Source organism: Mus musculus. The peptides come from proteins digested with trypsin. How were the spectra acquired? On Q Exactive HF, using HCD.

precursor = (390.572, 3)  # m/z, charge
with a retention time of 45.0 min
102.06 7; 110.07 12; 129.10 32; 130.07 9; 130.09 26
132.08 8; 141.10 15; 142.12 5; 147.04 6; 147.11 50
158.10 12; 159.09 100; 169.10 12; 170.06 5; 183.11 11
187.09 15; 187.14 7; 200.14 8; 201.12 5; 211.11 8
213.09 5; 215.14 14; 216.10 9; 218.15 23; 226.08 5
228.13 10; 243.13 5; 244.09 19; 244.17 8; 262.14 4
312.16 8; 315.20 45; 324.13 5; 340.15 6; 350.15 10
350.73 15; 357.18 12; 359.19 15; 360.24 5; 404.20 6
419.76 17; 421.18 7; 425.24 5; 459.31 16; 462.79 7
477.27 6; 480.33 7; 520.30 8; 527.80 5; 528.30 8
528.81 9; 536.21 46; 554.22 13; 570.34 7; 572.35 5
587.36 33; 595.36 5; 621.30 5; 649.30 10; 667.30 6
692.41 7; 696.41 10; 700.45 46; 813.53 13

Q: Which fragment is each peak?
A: 147.11 is y1 | 700.45 is y6 | 587.36 is y5 | 129.10 is y1-H2O | 130.09 is y1-NH3 | 459.31 is y4 | 350.73 is y6(2+) | 813.53 is y7 | 357.18 is b3 | 228.13 is b2 | 528.81 is y9(2+) | 211.11 is b2-NH3 | 200.14 is a2 | 520.30 is y9-NH3(2+) | 462.79 is y8-H2O(2+) | 570.34 is y5-NH3 | 102.06 is imm(E) | 340.15 is b3-NH3 | 360.24 is y3

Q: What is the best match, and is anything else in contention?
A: LNEILQVRGK
Estimated confidence: firm

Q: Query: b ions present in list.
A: b2 and b3.